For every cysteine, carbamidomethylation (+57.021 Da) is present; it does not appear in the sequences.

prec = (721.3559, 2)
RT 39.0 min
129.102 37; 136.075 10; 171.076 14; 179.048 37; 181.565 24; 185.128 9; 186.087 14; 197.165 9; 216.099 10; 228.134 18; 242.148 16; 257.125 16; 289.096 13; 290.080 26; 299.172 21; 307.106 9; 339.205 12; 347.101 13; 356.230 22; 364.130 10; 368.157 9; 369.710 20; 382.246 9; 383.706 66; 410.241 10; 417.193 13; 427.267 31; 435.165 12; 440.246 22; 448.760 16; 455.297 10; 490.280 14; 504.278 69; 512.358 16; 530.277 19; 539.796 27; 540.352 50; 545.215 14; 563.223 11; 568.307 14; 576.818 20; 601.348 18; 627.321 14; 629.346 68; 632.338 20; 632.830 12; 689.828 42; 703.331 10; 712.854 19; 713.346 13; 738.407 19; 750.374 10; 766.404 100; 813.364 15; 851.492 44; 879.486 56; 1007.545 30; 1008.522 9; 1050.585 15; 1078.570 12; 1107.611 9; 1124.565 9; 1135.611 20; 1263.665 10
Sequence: MREIVHIQAGQC - uncertain or MREIVHLQAGQC - uncertain
Leucine and isoleucine cannot be told apart here.
Measured neutral mass: 1440.697 Da
Labelled peaks, taking the likeliest candidate: 179.048 (y1); 186.087 (internal GQ); 242.148 (internal IQ); 257.125 (internal QAG); 289.096 (y2-H2O); 290.080 (y2-NH3); 307.106 (y2); 347.101 (y3-NH3); 364.130 (y3); 383.706 (b6++); 417.193 (b3); 435.165 (y4); 440.246 (b7++); 504.278 (b8++); 530.277 (b4); 539.796 (b9++); 563.223 (y5); 568.307 (b10++); 601.348 (a5); 629.346 (b5); 632.338 (b11++); 712.854 (precursor-NH3++); 738.407 (a6); 766.404 (b6); 813.364 (y7); 851.492 (a7); 879.486 (b7); 1007.545 (b8); 1050.585 (a9); 1078.570 (b9); 1107.611 (a10); 1135.611 (b10); 1263.665 (b11)

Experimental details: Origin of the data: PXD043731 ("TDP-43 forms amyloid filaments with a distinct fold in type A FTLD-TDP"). The biological source of the sample is Homo sapiens. Peptides were produced with chymotrypsin as the protease. Precursors were fragmented using HCD; instrument: Orbitrap Eclipse.